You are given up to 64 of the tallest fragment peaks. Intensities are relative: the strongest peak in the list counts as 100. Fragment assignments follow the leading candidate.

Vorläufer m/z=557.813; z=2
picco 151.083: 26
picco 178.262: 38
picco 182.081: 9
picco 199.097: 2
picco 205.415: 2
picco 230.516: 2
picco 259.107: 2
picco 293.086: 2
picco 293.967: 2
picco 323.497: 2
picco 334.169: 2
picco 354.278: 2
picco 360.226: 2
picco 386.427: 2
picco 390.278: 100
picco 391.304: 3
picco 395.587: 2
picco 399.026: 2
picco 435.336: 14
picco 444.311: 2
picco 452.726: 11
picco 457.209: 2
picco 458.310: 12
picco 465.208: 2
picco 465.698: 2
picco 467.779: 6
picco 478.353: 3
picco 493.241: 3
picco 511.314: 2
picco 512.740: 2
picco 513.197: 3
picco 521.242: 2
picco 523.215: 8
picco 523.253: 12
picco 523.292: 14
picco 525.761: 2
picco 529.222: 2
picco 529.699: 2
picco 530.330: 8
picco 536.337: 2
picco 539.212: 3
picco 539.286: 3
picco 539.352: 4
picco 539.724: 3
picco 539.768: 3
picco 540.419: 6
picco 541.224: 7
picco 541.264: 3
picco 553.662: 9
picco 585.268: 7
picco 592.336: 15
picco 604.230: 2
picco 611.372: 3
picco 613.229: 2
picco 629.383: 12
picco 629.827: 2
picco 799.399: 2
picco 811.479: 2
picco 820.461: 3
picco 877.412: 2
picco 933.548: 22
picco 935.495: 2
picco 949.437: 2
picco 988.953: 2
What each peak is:
m/z 182.081: y1 +Y
m/z 592.336: y5
m/z 360.226: b3 +VFI
m/z 523.292: b4 +Y
m/z 820.461: b7 +PSL
m/z 933.548: b8 +I
Proposed sequence: VFIYPSLIY [highly likely, 90%]
Calculated mass: 1113.6110 Da; Share of listed intensity explained: 15%; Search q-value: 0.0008

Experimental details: Organism(s): Homo sapiens. Experimental condition: material: brain tumor tissue; clinical group: medulloblastoma; extract: HLA class I immunoprecipitation (W6/32). Enzyme: none (no digestion step). Acquisition details: instrument Orbitrap Fusion Lumos, fragmentation CID.